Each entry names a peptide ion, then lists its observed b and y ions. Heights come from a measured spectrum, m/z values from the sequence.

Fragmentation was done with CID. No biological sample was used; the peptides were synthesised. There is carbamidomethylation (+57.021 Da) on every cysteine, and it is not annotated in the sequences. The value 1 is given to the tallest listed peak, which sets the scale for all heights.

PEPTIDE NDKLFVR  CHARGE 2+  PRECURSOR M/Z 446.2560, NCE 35
777.4617 (I=0.040) "y6"
717.3930 (I=0.060) "b6"
662.4348 (I=0.290) "y5"
618.3246 (I=0.030) "b5"
534.3398 (I=1.000) "y4"
471.2562 (I=0.140) "b4"
421.2558 (I=0.810) "y3"
389.2345 (I=0.240) "y6++"
359.2001 (I=0.020) "b6++"
358.1721 (I=0.070) "b3"
331.7210 (I=0.460) "y5++"
274.1874 (I=0.100) "y2"
236.1317 (I=0.010) "b4++"
230.0771 (I=0.070) "b2"
175.1190 (I=0.140) "y1"

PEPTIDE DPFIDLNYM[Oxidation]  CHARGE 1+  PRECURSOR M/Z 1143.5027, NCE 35
1028.4757 (I=0.060) "y8"
978.4567 (I=1.000) "b8"
931.4230 (I=0.050) "y7"
815.3934 (I=0.370) "b7"
784.3546 (I=0.070) "y6"
701.3505 (I=0.430) "b6"
671.2705 (I=0.100) "y5"
588.2664 (I=0.130) "b5"
556.2436 (I=0.050) "y4"
473.2395 (I=0.160) "b4"
443.1595 (I=0.030) "y3"
360.1554 (I=0.040) "b3"
329.1166 (I=0.020) "y2"

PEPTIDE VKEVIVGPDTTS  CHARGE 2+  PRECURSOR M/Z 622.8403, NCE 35
1038.5830 (I=0.050) "b10"
1017.5099 (I=0.060) "y10"
937.5353 (I=0.050) "b9"
888.4673 (I=0.010) "y9"
789.3989 (I=0.200) "y8"
725.4556 (I=0.080) "b7"
676.3148 (I=0.460) "y7"
668.4341 (I=1.000) "b6"
577.2464 (I=0.970) "y6"
573.3060 (I=0.020) "y11++"
570.3190 (I=0.370) "b11++"
569.3657 (I=0.520) "b5"
520.2249 (I=0.110) "y5"
469.2713 (I=0.010) "b9++"
456.2816 (I=0.130) "b4"
423.1722 (I=0.020) "y4"
357.2133 (I=0.040) "b3"
308.1452 (I=0.010) "y3"
228.1707 (I=0.020) "b2"